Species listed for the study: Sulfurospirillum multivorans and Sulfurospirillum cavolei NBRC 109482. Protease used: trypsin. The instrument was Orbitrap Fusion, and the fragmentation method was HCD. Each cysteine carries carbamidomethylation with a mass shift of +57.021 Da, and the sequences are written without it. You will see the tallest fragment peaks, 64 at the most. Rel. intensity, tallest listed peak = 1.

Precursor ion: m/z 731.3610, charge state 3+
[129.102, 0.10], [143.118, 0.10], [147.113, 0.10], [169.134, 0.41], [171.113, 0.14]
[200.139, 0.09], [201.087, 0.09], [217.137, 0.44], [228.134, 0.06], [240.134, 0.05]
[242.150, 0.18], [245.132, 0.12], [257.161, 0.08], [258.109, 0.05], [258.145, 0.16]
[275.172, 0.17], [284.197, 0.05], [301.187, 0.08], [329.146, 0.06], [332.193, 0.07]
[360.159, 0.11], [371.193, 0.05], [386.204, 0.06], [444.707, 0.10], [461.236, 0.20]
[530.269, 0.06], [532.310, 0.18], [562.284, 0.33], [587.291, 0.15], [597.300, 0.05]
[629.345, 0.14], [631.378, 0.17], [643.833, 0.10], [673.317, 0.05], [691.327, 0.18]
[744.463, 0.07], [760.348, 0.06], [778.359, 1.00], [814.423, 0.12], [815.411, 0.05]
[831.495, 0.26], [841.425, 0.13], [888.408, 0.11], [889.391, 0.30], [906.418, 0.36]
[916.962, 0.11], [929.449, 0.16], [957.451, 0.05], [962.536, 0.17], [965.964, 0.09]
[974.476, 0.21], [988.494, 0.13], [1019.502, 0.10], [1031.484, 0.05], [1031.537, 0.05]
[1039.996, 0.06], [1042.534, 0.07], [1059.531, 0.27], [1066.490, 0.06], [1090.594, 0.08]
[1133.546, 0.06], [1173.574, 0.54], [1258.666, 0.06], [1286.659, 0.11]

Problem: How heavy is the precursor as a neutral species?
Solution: Take the m/z, subtract 1.00728, multiply what remains by 3, and you get 2191.061 Da.

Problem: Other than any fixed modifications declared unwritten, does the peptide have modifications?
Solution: Nope.

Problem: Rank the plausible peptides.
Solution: LMDIRPDFANLQSETGEQK (prob. 99%)

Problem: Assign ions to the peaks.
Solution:
* 778.359 = y7+
* 1173.574 = b10+
* 217.137 = a2+
* 906.418 = y8+
* 562.284 = y5+
* 889.391 = y8-NH3+
* 1059.531 = b9+
* 974.476 = y17++
* 461.236 = y4+
* 242.150 = internal-LQ
* 691.327 = y6+
* 275.172 = y2+
* 258.145 = y2-NH3+
* 587.291 = b10++
* 629.345 = b5+
* 841.425 = b7+
* 988.494 = b8+
* 245.132 = b2+
* 888.408 = y8-H2O+
* 916.962 = y16++
* 1286.659 = b11+
* 360.159 = b3+
* 1019.502 = y9+
* 147.113 = y1+
* 643.833 = b11++
* 444.707 = y8-H2O++
* 129.102 = y1-H2O+
* 965.964 = y17-NH3++
* 200.139 = internal-NL-CO
* 257.161 = y2-H2O+
* 1258.666 = a11+
* 386.204 = y3-H2O+
* 1039.996 = y18++
* 1133.546 = y10+
* 760.348 = y7-H2O+
* 228.134 = internal-NL
* 530.269 = b9++
* 258.109 = internal-EQ
* 673.317 = y6-H2O+
* 1031.537 = a9+
* 1031.484 = y18-NH3++

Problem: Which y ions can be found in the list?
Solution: y1, y2, y4, y5, y6, y7, y8, y9, y10, y16, y17 and y18.